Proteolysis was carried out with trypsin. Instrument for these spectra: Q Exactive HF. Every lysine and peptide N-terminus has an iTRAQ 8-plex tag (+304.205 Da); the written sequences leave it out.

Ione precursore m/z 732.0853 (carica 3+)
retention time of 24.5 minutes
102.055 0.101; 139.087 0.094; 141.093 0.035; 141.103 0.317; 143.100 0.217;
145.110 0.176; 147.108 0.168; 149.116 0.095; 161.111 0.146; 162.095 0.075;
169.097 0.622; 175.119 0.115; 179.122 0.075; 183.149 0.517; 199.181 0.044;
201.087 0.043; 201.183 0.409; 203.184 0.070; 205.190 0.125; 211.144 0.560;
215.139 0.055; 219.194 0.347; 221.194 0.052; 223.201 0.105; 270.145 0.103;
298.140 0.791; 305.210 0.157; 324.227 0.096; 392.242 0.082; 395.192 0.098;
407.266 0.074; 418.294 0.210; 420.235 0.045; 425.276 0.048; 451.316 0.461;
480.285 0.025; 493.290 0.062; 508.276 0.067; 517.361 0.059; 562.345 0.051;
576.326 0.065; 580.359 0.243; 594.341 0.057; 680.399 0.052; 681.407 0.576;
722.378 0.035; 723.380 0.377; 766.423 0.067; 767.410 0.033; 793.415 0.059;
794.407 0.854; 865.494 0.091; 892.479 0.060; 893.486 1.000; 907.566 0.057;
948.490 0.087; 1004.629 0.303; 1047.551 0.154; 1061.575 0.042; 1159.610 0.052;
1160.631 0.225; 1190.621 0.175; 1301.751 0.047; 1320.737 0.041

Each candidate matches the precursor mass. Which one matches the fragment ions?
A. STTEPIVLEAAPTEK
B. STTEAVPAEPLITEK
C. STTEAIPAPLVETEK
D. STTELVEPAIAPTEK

B.

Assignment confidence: high
Fragment assignments: 102.06 = Imm-E, 298.14 = int. PAE, 305.21 = intact tag, 324.23 = int. PLI, 392.24 = b1, 395.19 = int. PAEP, 425.28 = int. PLIT, 451.32 = y1, 493.29 = b2, 508.28 = int. PAEPL, 562.35 = y2-18, 576.33 = b3-18, 580.36 = y2, 594.34 = b3, 681.41 = y3, 723.38 = b4, 766.42 = a5, 794.41 = b5, 865.49 = a6, 893.49 = b6, 907.57 = y5, 1004.63 = y6, 1061.58 = b8, 1190.62 = b9, 1301.75 = y9